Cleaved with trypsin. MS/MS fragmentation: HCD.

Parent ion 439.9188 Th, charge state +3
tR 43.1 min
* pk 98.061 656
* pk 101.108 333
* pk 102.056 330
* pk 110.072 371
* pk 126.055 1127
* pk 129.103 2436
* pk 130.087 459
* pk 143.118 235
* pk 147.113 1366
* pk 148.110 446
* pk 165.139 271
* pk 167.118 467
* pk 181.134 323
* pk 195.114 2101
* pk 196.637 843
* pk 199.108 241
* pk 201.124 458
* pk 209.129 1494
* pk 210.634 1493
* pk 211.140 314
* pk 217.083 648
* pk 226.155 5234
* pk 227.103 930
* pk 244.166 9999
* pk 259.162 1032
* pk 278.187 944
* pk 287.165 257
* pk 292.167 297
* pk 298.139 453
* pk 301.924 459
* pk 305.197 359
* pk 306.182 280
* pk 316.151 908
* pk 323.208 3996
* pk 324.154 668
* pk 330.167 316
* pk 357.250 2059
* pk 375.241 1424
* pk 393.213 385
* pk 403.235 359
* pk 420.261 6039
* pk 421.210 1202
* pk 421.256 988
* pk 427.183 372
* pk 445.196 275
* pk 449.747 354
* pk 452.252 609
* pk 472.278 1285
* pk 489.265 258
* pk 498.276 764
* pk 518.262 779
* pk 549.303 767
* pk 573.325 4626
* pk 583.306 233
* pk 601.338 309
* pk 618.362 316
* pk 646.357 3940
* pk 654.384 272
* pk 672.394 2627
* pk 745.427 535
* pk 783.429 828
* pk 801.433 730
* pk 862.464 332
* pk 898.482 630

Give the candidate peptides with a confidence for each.
KPPPPEVTDLPK, almost certain, 99%

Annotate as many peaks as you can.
{"147.113": "y1", "244.166": "y2", "357.250": "y3", "472.278": "y4", "573.325": "y5", "287.165": "y5^2", "672.394": "y6", "801.433": "y7", "898.482": "y8", "449.747": "y8^2", "498.276": "y9^2", "226.155": "b2", "323.208": "b3", "420.261": "b4", "210.634": "b4^2", "259.162": "b5^2", "646.357": "b6", "745.427": "b7", "129.103": "y1-18", "130.087": "y1-17", "654.384": "y6-18", "783.429": "y7-18", "489.265": "y9-18^2", "209.129": "b2-17", "305.197": "b3-18", "306.182": "b3-17", "403.235": "b4-17", "101.108": "a1", "618.362": "a6", "167.118": "internal PP-28", "195.114": "internal PP", "199.108": "internal PE-28", "201.124": "internal VT", "217.083": "internal TD", "227.103": "internal PE", "292.167": "internal PPP", "298.139": "internal VTD-18", "316.151": "internal VTD", "324.154": "internal PPE", "330.167": "internal EVT", "421.210": "internal PPPE", "445.196": "internal EVTD", "518.262": "internal PPPPE", "102.056": "imm. E"}